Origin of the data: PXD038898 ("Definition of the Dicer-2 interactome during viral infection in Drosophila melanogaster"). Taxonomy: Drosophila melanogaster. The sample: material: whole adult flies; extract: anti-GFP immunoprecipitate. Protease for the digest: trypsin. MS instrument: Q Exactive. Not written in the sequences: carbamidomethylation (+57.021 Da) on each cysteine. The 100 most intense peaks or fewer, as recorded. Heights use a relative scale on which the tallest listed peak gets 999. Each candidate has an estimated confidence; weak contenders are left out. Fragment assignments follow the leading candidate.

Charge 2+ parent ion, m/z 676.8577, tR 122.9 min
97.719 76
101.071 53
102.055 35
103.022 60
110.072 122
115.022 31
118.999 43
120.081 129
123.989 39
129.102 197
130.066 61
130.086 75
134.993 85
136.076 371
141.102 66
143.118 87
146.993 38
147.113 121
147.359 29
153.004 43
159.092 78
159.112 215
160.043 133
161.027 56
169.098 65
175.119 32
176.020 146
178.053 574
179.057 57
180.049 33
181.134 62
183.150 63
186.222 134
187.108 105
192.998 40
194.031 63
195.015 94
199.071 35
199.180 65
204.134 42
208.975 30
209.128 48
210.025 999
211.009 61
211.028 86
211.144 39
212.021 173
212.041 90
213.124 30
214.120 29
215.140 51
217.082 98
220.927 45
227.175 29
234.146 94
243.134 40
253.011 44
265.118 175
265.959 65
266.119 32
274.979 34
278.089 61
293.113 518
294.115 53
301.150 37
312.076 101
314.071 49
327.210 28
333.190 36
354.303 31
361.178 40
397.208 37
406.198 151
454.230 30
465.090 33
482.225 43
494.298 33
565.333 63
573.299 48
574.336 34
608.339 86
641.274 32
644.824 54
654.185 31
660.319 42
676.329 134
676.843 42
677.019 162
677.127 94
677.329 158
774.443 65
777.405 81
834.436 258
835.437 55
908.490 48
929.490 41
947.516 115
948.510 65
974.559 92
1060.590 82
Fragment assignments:
b2	293.113
immonium Y	136.076
y8	834.436
y1-H2O	129.102
a2	265.118
b3	406.198
immonium F	120.081
y1	147.113
y9	947.516
y2	234.146
y10	1060.590
y7	777.405
y1-NH3	130.086
y5	565.333
y8 isotope	835.437
b2 isotope	294.115
immonium E	102.055
y4	494.298
a2 isotope	266.119
Match: YELIGPDAFISK
Match probability: 99%
Formula: C64H97N13O19
Calculated mass: 1351.7024 Da
Error: -1.1 ppm
Matched intensity: 28%
Order not shown by the fragments: Y1-E2, P6-D7, F9-I10